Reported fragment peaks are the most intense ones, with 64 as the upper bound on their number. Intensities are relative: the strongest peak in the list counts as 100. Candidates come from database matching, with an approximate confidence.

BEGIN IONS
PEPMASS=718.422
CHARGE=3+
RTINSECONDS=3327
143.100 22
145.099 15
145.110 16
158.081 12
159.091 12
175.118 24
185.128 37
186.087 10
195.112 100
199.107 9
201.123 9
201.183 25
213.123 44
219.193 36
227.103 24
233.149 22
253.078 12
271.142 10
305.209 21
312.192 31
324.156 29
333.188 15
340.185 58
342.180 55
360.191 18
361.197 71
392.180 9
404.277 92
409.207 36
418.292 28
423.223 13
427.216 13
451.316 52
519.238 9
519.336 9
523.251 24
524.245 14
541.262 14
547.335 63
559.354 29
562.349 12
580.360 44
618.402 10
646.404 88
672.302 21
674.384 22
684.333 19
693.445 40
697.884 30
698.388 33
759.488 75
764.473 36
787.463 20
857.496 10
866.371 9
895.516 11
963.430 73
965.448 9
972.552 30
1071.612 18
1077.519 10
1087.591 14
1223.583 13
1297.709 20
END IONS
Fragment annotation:
175.12 y1
333.19 y3
559.35 y5
674.38 y6
787.46 y7
972.55 y9
1071.61 y10
1297.71 y12
697.88 y13++
418.29 b1
547.34 b2
646.40 b3
759.49 b4
519.34 a2
618.40 a3
324.16 int PPE
423.22 int PPEV
698.39 y13++ 13C
Top hit: [iTRAQ8plex]-LEVLPPEVGQLDLLGTR, 99%
Chemical formula: C90[13C]7H165N24[15N]O29 | Theoretical neutral mass: 2152.2410 Da | Explained intensity: 31% | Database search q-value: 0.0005 | Protein match: Ras suppressor protein 1 (C7M84_008395, A0A423T9Q5) | Organism: Penaeus vannamei | Observed mass: 2152.244 Da | Order taken from the database: P6-E7, G9-Q10, G15-T16

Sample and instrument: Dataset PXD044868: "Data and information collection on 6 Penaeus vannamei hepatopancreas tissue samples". Sample source (organism): Penaeus vannamei. Proteins were proteolysed with trypsin. Spectrometer: Q Exactive HF.